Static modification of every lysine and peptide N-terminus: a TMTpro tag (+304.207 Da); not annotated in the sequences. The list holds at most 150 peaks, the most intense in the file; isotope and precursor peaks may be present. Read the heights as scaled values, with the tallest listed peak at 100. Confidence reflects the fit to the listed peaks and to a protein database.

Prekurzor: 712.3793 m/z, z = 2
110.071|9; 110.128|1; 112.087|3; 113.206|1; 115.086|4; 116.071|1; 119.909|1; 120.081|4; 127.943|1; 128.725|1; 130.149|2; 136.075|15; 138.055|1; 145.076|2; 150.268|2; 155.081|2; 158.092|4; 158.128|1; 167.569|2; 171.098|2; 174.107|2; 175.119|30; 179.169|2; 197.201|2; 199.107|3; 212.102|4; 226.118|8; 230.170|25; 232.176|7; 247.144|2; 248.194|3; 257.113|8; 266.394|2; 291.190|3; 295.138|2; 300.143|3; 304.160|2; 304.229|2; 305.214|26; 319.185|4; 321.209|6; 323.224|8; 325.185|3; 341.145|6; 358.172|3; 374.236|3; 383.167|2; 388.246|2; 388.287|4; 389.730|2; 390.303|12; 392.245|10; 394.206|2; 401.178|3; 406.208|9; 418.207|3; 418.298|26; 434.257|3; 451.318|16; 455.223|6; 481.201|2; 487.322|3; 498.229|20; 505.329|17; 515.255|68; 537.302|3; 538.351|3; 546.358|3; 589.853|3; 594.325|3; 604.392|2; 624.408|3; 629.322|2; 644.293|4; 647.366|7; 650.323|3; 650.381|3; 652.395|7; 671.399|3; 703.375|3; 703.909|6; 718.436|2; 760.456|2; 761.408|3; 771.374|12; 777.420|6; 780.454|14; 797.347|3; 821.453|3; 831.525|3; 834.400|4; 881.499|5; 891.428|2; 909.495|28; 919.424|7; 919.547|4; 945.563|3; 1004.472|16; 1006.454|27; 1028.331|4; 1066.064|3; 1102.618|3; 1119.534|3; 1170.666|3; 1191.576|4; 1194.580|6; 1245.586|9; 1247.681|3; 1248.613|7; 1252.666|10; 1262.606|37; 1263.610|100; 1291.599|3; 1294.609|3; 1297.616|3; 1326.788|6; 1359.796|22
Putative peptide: LSFQEPGGER
Posterior probability: 0.50
Runners-up: ISFQEPGGER, probability 0.50
Leucine and isoleucine cannot be told apart here.
Neutral mass: 1422.744 Da
Assignments (first sequence):
* 112.087 = imm(R-NH3)
* 120.081 = imm(F)
* 158.092 = y(1)-NH3
* 175.119 = y(1)
* 212.102 = int. PGG
* 304.160 = y(2)
* 305.214 = cleaved tag
* 341.145 = int. EPGG
* 390.303 = a(1)
* 401.178 = y(4)-NH3
* 418.207 = y(4)
* 418.298 = b(1)
* 487.322 = b(2)-H2O
* 498.229 = y(5)-NH3
* 505.329 = b(2)
* 515.255 = y(5)
* 624.408 = a(3)
* 644.293 = y(6)
* 652.395 = b(3)
* 703.375 = p-H2O^2+
* 780.454 = b(4)
* 881.499 = a(5)
* 909.495 = b(5)
* 919.424 = y(8)
* 1006.454 = y(9)

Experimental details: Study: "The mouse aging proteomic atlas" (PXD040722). The sample is from Mus musculus. Conditions of this sample: strain: C57BL/6J; genotype: wild type; mixed in run: ages 6, 15, 24 and 30 months. The digest was prepared with trypsin. Spectrometer: Orbitrap Fusion Lumos.